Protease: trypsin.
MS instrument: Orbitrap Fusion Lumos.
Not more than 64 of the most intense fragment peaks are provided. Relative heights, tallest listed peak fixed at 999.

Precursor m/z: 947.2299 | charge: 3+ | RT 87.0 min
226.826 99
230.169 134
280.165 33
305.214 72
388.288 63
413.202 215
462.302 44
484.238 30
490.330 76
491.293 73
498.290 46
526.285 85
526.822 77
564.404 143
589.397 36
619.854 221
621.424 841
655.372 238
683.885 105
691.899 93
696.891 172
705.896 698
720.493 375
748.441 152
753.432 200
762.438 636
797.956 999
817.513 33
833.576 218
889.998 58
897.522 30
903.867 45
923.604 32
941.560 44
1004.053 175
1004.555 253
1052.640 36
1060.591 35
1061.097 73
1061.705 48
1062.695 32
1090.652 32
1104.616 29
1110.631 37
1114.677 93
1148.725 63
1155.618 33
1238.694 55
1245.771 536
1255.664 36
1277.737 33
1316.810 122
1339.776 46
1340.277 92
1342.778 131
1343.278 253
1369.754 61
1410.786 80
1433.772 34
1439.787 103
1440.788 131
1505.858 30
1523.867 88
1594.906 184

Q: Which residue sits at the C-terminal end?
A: Residue: leucine or isoleucine (L/I).

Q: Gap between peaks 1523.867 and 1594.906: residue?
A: Taking the difference yields 71.039, in agreement with alanine (A), residue mass 71.037.

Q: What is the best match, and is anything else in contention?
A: (tmtpro)-WK(tmtpro)EGEATLAPSLDLVGK(tmtpro)I - 99%

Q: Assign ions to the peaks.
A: {"305.214": "whole tag", "413.202": "internal-PSLD", "462.302": "b2^2+", "490.330": "internal-GK(tmtpro)", "491.293": "b1", "526.285": "internal-PSLDL", "526.822": "b3^2+", "564.404": "y2", "589.397": "internal-VGK(tmtpro)", "619.854": "b5^2+", "621.424": "y3", "655.372": "b6^2+", "696.891": "b7-H2O^2+", "705.896": "b7^2+", "720.493": "y4", "753.432": "b8-H2O^2+", "762.438": "b8^2+", "797.956": "b9^2+", "833.576": "y5", "889.998": "b11^2+", "941.560": "p-NH3^3+", "1004.053": "b13^2+", "1004.555": "b13^2+ isotope", "1052.640": "b3", "1060.591": "b14^2+", "1061.097": "b14^2+ isotope", "1148.725": "y8", "1238.694": "b5", "1245.771": "y9", "1316.810": "y10", "1410.786": "b7", "1505.858": "b8-H2O", "1523.867": "b8", "1594.906": "b9"}

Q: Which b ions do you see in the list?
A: b1, b2, b3, b5, b6, b7, b8, b9, b11, b13 and b14.